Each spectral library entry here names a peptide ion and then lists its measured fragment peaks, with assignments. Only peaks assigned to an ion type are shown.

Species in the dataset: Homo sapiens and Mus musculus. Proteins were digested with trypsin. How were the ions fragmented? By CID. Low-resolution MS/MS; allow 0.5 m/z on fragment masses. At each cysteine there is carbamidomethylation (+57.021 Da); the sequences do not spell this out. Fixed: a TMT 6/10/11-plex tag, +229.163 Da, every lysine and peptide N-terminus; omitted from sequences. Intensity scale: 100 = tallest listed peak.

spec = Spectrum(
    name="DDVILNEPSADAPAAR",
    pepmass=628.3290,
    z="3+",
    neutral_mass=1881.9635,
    mz=[393.29, 414.19, 428.25, 450.14, 485.20, 514.94, 549.94, 563.42, 600.29, 671.12, 672.28, 673.18, 699.78, 735.24, 758.40, 785.45, 786.56, 855.34, 899.52, 984.33, 1028.44, 1098.47, 1099.34],
    intensity=[9, 27, 100, 20, 9, 70, 13, 3, 21, 9, 34, 8, 6, 17, 5, 39, 5, 85, 8, 3, 43, 6, 4],
    label=["b5^2", "y4", "y9^2", "b6^2", "y5", "b7^2", "y11^2", "b8^2", "y6", "y7", "b4", "b4 13C", "b11^2", "b12^2", "y8", "b5", "b5 13C", "y9", "b6", "y10", "b7", "y11", "y11 13C"]
)
Match confidence: firm

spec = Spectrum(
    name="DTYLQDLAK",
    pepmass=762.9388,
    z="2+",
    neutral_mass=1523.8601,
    mz=[376.22, 560.14, 561.27, 609.23, 722.03, 754.04, 850.15, 916.22, 965.39, 966.51, 1079.36],
    intensity=[72, 93, 19, 22, 29, 100, 25, 19, 82, 22, 21],
    label=["y1", "y3", "y3 13C", "b3", "b4", "p-H2O^2", "b5", "y6", "b6", "b6 13C", "y7"]
)
Match confidence: firm